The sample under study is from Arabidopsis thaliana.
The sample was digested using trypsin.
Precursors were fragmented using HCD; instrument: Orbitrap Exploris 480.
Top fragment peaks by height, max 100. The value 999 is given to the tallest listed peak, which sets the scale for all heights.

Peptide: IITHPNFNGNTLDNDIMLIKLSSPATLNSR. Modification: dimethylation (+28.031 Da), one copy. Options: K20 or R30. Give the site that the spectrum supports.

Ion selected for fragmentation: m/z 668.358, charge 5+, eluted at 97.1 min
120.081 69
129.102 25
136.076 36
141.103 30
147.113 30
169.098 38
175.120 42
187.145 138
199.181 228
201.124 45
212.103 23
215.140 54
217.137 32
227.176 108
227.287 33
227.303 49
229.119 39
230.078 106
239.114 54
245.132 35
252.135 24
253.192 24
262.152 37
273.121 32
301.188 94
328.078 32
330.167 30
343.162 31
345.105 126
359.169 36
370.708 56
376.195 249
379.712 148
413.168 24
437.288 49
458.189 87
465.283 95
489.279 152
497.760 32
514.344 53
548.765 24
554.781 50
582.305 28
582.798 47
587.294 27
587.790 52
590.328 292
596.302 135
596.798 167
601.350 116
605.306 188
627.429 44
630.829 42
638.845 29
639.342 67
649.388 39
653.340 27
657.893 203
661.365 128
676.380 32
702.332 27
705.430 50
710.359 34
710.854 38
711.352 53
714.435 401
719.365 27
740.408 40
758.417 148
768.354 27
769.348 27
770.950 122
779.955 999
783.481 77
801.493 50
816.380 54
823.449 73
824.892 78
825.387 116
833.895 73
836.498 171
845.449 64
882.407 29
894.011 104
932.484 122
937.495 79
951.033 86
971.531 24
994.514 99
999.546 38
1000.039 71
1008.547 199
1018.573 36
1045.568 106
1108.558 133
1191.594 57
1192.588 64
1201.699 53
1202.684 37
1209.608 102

Localized to K20: IITHPNFNGNTLDNDIMLIK(me2)LSSPATLNSR. y3 at 376.195, y4 at 489.279 and y5 at 590.328 can be matched with the modification on K20, but not with it on R30.

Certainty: strong
Peak assignments:
ion	m/z
y1	175.120
y2	262.152
y3	376.195
y4	489.279
y5	590.328
y6	661.365
y7	758.417
y7++	379.712
y8	845.449
y9	932.484
y10	1045.568
y11	1201.699
y11++	601.350
y12++	657.893
y13++	714.435
y14++	779.955
y15++	836.498
y16++	894.011
y17++	951.033
y18++	1008.547
b2	227.176
b4	465.283
b6	676.380
b7	823.449
b8	937.495
b9	994.514
b9++	497.760
b10	1108.558
b10++	554.781
b11	1209.608
b11++	605.306
b13++	719.365
b15++	833.895
y3-NH3	359.169
y7-H2O	740.408
y7-H2O++	370.708
y13-H2O++	705.430
y14-H2O++	770.950
y18-H2O++	999.546
y18-NH3++	1000.039
b11-H2O	1191.594
b11-NH3	1192.588
b11-H2O++	596.302
b11-NH3++	596.798
b12-NH3++	653.340
b13-H2O++	710.359
b13-NH3++	710.854
b15-H2O++	824.892
b15-NH3++	825.387
a2	199.181
a4	437.288
internal-PA-CO	141.103
internal-PA	169.098
internal-IT-CO	187.145
internal-LS	201.124
internal-PN	212.103
internal-IT	215.140
internal-IM-CO	217.137
internal-LD	229.119
internal-DN	230.078
internal-TH	239.114
internal-IM	245.132
internal-GNT	273.121
internal-TLD	330.167
internal-LDN	343.162
internal-DND	345.105
internal-LDND	458.189
internal-MLIK(me2)	514.344
immonium F	120.081
b13-NH3++ isotope	711.352